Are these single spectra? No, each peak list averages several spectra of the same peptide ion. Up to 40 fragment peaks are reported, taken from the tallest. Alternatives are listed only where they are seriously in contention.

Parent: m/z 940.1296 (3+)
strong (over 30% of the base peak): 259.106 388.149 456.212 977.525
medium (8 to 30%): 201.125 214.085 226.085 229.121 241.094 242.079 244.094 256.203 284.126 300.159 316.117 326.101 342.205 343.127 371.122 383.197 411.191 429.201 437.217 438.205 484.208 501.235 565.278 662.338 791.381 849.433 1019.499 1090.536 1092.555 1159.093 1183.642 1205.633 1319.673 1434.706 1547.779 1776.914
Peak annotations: b2-H2O 242.08, int. DAL 300.16, int. EDA 316.12, int. LLD 342.21, b3-H2O 371.12, int. LEDA 429.20, y3 437.22, b4-H2O 484.21, y4 565.28, y7 849.43, y8 977.53, y9 1092.56, y20++ 1159.09, y10 1205.63, y11 1319.67, y12 1434.71, y13 1547.78
Best hit: [+58.0055]-SNELEDALLDLLDNLDKGNIQFDR - strong
Mods: carboxymethylation on the N-terminus; Chemical formula: C120H192N32O46; Theoretical neutral mass: 2817.3668 Da; Matched intensity: 36%; Protein match: Zinc chaperone YjiA (yjiA, P24203); Protein positions: 70-93; Residues whose order the peaks leave open: S1-L4, E5-L11, G18-I20, F22-R24

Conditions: The analysed material came from Escherichia coli. Fragmented by HCD.